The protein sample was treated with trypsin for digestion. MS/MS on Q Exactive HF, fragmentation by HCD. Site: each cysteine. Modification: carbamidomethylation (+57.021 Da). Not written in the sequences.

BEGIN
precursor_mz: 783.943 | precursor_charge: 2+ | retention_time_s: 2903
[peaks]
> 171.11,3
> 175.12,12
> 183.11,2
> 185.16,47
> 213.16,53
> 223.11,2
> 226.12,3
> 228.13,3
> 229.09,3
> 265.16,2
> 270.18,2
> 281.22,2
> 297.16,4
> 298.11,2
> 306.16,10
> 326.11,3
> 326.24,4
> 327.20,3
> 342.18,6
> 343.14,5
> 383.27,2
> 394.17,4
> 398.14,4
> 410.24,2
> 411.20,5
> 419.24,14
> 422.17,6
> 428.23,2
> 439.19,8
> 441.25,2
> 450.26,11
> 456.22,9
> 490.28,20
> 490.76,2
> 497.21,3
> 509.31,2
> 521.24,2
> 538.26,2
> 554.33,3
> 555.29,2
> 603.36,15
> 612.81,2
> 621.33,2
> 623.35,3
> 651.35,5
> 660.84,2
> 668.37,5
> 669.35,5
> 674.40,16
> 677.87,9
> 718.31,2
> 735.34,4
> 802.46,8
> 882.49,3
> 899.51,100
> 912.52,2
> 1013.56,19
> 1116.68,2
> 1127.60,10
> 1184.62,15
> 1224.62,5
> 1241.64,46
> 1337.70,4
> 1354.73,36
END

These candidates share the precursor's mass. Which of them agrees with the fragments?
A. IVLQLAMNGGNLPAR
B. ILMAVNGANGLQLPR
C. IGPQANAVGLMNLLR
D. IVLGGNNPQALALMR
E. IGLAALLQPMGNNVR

D: IVLGGNNPQALALMR. b and y ions with a match: 7 for A, 1 for B, 2 for C, 21 for D and 2 for E.

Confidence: 0.99
What each peak is: y(8) (899.51); b(2) (213.16); a(2) (185.16); y(12) (1241.64); y(13) (1354.73); y(4) (490.28); y(9) (1013.56); y(6) (674.40); y(11) (1184.62); y(5) (603.36); y(3) (419.24); y(1) (175.12); y(8)^2 (450.26); y(2) (306.16); y(10) (1127.60); y(13)^2 (677.87); y(7) (802.46); int(LGGN) (342.18); y(13)-NH3^2 (669.35); b(7) (668.37); y(12)-NH3 (1224.62); int(NPQA) (411.20); b(7)-NH3 (651.35); int(GGNN) (343.14); b(3) (326.24); y(13)-NH3 (1337.70); int(PQA) (297.16); int(NN) (229.09); int(LGG) (228.13); int(VLGG) (327.20); int(LG) (171.11); int(PQ) (226.12); y(8)-NH3 (882.49); b(6) (554.33); int(VLG) (270.18); y(12)^2 (621.33); int(PQAL) (410.24); b(4) (383.27); y(12)-NH3^2 (612.81)